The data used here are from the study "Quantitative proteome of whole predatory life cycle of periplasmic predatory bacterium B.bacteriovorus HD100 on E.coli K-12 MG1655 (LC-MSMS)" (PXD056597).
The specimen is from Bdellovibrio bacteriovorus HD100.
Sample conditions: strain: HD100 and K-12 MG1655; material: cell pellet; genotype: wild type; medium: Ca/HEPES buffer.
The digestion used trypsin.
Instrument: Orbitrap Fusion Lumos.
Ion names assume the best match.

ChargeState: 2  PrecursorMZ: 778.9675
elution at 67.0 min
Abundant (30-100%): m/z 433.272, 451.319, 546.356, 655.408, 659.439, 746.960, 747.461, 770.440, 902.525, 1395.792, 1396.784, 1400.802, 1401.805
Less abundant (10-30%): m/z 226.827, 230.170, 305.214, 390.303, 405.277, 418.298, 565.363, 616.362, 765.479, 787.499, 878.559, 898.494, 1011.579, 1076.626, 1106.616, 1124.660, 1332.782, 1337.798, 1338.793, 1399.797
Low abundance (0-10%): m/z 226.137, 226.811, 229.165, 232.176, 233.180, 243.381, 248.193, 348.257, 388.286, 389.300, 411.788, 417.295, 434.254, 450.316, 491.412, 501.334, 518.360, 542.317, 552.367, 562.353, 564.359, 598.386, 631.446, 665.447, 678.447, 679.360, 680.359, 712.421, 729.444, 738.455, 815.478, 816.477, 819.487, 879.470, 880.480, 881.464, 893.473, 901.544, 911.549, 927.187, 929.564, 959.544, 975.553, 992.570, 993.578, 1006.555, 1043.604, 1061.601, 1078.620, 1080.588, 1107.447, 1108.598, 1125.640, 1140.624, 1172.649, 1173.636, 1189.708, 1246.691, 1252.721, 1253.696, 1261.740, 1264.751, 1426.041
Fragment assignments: [(451.32, "y(1) +K(+304.21)"), (598.39, "y(2) +F"), (655.41, "y(3) +G"), (770.44, "y(4) +D"), (898.49, "y(5) +Q"), (1011.58, "y(6) +I"), (1124.66, "y(7) +L"), (433.27, "b(1) +(+304.21)-Q"), (546.36, "b(2) +L"), (659.44, "b(3) +I"), (787.50, "b(4) +Q"), (902.53, "b(5) +D"), (959.54, "b(6) +G"), (1106.62, "b(7) +F"), (880.48, "y(5)-H2O"), (881.46, "y(5)-NH3"), (405.28, "a(1)"), (518.36, "a(2)"), (631.45, "a(3)"), (1078.62, "a(7)"), (305.21, "cleaved tag")]
Best hit: (+304.21)-QLIQDGFK(+304.21)
Reliability: 99%
Lower-ranked matches: nothing close
Calculated monoisotopic mass: 1555.9219 Da | Error: -0.9 ppm | Source protein: GTP cyclohydrolase FolE2 (folE2, Q6MKE9) | Measured neutral mass: 1555.920 Da